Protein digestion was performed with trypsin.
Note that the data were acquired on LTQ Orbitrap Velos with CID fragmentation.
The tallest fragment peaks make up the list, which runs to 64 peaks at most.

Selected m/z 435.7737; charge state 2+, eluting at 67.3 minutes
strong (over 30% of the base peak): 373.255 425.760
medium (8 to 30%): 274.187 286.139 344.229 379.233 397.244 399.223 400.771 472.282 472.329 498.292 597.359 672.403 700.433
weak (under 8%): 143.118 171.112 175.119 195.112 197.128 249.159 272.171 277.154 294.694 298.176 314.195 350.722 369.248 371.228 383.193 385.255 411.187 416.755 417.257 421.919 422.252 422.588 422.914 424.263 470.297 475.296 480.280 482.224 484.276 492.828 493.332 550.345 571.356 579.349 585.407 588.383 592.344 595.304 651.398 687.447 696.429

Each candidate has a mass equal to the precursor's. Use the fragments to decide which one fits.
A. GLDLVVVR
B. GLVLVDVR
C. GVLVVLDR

Candidate A, GLDLVVVR. Matched b and y ions by option: 12 for A, 7 for B and 3 for C.

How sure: very strong
Annotation: {"175.12": "y1", "274.19": "y2", "373.26": "y3", "585.41": "y5", "700.43": "y6", "350.72": "y6 2+", "171.11": "b2", "286.14": "b3", "399.22": "b4", "498.29": "b5", "597.36": "b6", "696.43": "b7", "480.28": "b5-H2O", "579.35": "b6-H2O", "143.12": "a2", "371.23": "a4", "470.30": "a5"}